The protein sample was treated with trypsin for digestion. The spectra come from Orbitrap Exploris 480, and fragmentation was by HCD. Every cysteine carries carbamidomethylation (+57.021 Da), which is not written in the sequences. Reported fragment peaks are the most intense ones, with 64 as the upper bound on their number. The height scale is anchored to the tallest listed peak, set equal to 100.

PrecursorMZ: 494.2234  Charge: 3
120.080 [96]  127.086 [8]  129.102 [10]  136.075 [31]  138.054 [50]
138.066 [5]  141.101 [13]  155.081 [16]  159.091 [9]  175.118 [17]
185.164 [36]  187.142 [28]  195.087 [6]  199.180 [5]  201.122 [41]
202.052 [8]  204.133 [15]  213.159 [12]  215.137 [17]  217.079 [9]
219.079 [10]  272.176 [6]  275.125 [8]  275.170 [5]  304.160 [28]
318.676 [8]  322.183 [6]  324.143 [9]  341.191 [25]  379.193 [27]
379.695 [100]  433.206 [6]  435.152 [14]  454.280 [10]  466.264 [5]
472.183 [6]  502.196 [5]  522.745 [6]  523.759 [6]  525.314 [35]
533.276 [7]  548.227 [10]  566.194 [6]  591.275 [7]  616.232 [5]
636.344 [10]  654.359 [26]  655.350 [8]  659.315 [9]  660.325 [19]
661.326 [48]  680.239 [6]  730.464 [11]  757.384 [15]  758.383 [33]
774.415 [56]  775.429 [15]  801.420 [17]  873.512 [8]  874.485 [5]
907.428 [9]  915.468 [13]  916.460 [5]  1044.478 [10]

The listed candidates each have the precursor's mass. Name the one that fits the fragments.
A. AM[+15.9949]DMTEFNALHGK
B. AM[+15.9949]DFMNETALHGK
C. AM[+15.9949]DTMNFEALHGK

Selected: C, AM[+15.9949]DTMNFEALHGK.

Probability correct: 0.99
Marked peaks: 120.080 [Imm-F] | 129.102 [y1-H2O] | 155.081 [b2-CH4SO] | 204.133 [y2] | 219.079 [b2] | 318.676 [y6-H2O++] | 341.191 [y3] | 435.152 [b4] | 454.280 [y4] | 502.196 [b5-CH4SO] | 523.759 [y9++] | 525.314 [y5] | 566.194 [b5] | 636.344 [y6-H2O] | 654.359 [y6] | 680.239 [b6] | 801.420 [y7] | 915.468 [y8]